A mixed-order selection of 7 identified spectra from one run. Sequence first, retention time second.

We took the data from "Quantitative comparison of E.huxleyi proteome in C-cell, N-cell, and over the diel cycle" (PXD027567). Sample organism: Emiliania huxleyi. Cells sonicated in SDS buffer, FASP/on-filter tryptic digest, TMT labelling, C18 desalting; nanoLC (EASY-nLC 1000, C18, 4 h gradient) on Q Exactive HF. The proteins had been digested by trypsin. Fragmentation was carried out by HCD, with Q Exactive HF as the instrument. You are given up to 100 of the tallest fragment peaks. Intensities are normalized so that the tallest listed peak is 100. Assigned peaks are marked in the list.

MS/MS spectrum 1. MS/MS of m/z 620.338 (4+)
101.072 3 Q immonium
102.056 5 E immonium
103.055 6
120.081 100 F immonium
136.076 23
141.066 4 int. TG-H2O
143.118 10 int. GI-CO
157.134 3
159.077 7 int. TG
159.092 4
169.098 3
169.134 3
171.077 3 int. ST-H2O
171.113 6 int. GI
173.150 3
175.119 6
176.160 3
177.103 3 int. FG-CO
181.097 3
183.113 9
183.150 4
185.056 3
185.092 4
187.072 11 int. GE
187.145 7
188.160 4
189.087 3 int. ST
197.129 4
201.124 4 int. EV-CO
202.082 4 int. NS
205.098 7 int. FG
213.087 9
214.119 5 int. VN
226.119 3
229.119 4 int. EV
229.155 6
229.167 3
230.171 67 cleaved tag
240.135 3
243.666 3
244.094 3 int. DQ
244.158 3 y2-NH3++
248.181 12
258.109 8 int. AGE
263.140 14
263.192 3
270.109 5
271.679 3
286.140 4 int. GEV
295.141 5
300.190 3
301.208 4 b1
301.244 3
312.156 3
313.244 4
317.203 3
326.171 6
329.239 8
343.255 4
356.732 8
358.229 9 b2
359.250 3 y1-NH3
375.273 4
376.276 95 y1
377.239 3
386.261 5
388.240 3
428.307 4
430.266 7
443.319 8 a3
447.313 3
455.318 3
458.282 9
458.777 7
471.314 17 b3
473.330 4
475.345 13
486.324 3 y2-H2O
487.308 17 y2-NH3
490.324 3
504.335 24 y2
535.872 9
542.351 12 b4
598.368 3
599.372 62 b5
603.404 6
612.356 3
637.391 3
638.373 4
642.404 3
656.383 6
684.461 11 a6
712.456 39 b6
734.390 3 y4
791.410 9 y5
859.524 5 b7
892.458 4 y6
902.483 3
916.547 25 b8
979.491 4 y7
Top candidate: (+229.16)-AGIAGLFGLAGEVNSTGDDQK(+229.16) - 99%
tR = 215.0 min

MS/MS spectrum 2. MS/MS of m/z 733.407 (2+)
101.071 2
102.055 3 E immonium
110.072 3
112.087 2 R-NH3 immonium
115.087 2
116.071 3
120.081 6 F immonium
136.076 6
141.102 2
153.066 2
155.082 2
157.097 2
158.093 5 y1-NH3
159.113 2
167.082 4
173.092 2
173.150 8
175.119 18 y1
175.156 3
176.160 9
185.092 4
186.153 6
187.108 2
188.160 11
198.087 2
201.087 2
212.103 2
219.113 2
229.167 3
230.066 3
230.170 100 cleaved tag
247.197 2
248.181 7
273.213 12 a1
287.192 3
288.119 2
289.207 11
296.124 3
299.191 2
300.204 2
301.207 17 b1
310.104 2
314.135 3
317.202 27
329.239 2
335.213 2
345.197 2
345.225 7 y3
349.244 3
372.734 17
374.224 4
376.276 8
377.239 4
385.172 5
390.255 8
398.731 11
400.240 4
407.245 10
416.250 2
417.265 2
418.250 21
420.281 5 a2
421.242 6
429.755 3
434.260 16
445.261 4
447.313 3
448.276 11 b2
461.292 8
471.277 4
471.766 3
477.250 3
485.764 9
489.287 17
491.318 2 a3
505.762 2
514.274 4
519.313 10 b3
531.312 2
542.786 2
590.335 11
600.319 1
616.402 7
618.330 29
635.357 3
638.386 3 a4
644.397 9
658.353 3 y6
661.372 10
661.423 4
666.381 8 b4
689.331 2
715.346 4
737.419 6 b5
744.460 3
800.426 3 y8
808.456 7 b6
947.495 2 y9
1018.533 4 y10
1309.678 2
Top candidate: (+229.16)-AFAFAAPSEAVR - 99%
tR = 142.2 min

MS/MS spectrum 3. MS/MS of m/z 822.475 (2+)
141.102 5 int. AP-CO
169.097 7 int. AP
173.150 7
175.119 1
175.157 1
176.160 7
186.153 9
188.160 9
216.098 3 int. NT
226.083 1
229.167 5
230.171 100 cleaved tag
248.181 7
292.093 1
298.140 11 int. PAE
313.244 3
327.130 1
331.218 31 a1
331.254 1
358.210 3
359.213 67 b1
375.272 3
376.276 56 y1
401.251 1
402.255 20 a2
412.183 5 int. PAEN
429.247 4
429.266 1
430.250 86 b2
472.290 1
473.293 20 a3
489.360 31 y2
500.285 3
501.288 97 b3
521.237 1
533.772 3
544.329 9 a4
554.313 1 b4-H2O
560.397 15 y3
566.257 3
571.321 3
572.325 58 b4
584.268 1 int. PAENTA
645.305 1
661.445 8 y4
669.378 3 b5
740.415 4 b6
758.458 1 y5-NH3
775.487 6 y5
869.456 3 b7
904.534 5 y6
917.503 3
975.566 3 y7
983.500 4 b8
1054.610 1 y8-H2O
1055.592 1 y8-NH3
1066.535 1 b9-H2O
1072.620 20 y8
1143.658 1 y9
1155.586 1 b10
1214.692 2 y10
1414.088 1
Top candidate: (+229.16)-EAAAPAENTALK(+229.16) - 99%
tR = 67.3 min

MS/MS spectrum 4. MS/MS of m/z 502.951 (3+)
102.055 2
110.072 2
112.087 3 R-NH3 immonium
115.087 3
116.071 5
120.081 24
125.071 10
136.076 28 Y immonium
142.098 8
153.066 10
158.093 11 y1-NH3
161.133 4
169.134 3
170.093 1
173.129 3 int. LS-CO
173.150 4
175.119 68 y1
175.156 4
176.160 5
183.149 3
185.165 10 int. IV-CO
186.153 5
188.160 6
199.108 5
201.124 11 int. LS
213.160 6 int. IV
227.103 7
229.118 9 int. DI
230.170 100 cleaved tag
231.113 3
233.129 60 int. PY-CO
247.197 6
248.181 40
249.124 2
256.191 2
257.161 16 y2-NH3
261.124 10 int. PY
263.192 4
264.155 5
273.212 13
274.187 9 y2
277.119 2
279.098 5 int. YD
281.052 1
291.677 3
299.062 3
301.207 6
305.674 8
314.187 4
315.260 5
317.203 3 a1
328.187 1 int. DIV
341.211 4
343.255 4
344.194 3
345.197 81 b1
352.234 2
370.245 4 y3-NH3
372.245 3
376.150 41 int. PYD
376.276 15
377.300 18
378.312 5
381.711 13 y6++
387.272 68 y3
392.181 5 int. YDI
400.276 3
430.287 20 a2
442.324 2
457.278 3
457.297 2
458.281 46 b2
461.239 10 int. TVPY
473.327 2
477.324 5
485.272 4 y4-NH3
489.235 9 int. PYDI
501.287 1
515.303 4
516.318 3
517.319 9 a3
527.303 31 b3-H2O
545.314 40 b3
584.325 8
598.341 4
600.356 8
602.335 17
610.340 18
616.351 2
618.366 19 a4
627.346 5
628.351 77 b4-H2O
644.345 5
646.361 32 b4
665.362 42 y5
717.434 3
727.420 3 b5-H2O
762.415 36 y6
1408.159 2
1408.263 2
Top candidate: (+229.16)-DLSTVPYDIVR - 99%
tR = 163.0 min

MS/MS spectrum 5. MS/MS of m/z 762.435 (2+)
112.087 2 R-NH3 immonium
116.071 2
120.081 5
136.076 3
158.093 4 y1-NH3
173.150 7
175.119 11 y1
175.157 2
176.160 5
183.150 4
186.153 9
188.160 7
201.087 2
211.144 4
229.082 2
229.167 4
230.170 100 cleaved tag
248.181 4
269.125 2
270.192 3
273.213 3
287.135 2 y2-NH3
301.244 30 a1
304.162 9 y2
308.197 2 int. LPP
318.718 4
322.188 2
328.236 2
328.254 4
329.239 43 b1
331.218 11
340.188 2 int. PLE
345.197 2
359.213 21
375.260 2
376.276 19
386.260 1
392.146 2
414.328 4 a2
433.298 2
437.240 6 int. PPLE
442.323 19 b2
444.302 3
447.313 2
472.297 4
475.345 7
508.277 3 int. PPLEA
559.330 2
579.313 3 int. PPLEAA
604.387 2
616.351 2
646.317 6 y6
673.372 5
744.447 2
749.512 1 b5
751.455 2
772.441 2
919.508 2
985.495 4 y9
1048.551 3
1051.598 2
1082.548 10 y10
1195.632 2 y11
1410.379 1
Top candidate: (+229.16)-VLPPLEAAAEER - 99%
tR = 148.9 min

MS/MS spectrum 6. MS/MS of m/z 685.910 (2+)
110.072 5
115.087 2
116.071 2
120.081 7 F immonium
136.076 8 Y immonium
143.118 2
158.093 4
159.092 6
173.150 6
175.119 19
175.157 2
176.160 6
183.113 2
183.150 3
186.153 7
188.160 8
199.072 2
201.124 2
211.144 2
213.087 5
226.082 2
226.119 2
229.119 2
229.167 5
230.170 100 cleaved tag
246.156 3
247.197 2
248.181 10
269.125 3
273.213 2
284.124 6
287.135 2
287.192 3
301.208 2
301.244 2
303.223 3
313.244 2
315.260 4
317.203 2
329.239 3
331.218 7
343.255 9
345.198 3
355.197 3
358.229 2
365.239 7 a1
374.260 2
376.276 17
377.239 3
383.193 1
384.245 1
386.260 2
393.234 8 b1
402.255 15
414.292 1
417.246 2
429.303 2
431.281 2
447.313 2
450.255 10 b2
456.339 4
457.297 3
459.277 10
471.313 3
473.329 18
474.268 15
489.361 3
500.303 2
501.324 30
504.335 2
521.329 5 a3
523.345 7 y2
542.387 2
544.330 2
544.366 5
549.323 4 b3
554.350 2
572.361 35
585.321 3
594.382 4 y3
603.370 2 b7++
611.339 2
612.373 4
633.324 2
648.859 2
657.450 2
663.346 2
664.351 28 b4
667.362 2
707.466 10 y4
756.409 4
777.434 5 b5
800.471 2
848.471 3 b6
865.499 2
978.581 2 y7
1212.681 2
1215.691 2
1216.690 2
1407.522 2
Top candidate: (+229.16)-YGVDLAK(+229.16)F - 99%
tR = 170.7 min

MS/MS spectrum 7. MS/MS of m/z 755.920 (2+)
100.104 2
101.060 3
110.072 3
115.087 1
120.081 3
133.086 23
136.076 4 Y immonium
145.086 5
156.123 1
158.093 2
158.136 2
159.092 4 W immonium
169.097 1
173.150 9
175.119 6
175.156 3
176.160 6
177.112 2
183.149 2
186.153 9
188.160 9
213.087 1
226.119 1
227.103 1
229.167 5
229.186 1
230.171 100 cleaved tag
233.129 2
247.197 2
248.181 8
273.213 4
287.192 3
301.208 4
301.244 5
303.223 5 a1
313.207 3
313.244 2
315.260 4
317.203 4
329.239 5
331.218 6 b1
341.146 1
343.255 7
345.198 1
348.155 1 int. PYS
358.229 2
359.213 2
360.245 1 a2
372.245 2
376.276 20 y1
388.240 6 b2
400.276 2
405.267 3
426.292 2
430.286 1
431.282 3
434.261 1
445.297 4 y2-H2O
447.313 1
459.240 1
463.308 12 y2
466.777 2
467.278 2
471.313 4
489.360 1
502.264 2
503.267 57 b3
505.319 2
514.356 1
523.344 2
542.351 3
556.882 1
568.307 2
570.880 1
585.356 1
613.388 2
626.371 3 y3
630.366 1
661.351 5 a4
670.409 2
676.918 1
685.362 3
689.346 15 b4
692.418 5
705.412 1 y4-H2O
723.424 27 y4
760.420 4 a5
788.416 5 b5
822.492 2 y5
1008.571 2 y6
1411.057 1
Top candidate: (+229.16)-TGDWVPYSK(+229.16) - 99%
tR = 125.9 min